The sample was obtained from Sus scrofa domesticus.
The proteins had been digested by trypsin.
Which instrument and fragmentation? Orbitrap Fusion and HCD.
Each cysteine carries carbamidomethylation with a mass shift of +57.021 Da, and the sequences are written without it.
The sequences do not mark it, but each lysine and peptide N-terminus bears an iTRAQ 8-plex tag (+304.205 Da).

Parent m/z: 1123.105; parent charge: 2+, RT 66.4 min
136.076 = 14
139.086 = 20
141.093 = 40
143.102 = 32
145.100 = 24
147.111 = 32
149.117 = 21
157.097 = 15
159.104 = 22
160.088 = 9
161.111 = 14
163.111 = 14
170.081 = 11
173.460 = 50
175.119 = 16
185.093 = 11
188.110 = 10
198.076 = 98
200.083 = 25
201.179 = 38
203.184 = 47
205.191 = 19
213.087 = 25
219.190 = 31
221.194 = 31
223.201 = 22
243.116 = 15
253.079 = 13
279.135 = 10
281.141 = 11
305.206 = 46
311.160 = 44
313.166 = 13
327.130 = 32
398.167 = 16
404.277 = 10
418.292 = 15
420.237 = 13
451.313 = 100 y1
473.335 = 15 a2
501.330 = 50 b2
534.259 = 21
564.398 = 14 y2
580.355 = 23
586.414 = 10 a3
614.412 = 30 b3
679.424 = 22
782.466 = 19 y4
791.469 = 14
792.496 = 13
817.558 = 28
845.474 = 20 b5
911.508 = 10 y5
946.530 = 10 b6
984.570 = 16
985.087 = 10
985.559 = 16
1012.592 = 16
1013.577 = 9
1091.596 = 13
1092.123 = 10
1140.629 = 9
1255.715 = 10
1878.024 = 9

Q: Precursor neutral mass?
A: Multiplying (m/z − 1.00728) by 2 gives a neutral mass of 2244.195 Da.

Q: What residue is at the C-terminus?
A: Lysine [K].

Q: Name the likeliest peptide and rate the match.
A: PVICATQM[+15.9949]LESMIK
Estimated confidence: 0.99

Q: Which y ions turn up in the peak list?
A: y1, y2, y4 and y5.

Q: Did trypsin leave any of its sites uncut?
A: Zero missed sites.